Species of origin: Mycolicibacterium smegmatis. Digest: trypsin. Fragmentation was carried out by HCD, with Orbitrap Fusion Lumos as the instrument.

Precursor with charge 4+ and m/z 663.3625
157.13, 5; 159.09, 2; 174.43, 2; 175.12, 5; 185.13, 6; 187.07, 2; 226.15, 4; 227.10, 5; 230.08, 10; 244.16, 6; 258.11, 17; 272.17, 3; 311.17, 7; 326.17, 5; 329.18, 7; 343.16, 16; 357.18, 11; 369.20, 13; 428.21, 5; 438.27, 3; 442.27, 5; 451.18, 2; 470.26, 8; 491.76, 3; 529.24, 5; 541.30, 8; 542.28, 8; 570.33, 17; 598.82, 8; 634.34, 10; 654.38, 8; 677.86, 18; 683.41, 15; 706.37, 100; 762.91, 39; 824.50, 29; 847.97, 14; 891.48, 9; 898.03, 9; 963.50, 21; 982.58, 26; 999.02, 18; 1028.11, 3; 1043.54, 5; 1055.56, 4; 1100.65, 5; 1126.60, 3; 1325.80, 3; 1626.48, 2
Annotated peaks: 157.13 = internal IA-CO, 175.12 = y(1), 185.13 = internal IA, 187.07 = b(2), 258.11 = b(3), 329.18 = a(4), 357.18 = b(4), 369.20 = y(3), 442.27 = a(5), 470.26 = b(5), 491.76 = y(9)²⁺, 541.30 = b(6), 542.28 = y(10)²⁺, 598.82 = y(11)²⁺, 634.34 = y(12)²⁺, 654.38 = b(7), 677.86 = y(13)²⁺, 706.37 = y(14)²⁺, 762.91 = y(15)²⁺, 847.97 = y(17)²⁺, 891.48 = y(18)²⁺, 963.50 = y(20)²⁺, 999.02 = y(21)²⁺, 1055.56 = y(22)²⁺, 1126.60 = b(13)
Interpretation: ADAVIAIAGSSGLIGSALTSALRADGHR [very high, 99%]
Chemical formula: C112H192N36O38 | Theoretical neutral mass: 2649.4198 Da | Precursor mass error: +0.4 ppm | Bond coverage: 18 of 27 | From protein: NAD dependent epimerase/dehydratase (MSMEI_4183, I7FGV5) | Measured neutral mass: 2649.421 Da